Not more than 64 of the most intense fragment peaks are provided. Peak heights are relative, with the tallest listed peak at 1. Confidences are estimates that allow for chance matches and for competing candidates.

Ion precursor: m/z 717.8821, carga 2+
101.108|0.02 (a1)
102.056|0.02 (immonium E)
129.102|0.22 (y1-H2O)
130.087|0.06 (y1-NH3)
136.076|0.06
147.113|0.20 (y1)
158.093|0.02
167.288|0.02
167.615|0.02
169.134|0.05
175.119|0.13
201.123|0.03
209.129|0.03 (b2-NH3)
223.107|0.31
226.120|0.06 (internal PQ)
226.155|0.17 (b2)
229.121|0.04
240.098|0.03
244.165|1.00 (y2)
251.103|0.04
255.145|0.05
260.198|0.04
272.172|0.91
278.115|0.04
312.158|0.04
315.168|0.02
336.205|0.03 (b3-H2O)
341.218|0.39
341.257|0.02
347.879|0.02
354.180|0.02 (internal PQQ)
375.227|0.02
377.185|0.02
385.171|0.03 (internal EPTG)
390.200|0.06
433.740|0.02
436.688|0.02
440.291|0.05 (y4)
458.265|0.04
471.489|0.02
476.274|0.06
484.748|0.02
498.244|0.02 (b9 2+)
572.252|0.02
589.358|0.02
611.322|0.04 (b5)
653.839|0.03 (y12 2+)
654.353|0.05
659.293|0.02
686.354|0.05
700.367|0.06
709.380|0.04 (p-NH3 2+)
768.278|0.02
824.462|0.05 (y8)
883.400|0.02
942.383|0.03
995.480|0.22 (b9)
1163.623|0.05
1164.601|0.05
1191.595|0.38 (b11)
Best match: KPQQEPTGEPVPK
P(correct): 99%
PTMs: none
Theoretical neutral mass: 1433.7514 Da
Precursor mass error: -1.3 ppm
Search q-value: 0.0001

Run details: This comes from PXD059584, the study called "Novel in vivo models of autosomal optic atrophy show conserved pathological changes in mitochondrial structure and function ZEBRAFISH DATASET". The sample under study is from Danio rerio. The sample: material: larval heads. The protease used was trypsin. Mass spectrometer used: Q Exactive. The peak lists were processed by MaxQuant, which moves fragments of known charge to their 1+ m/z.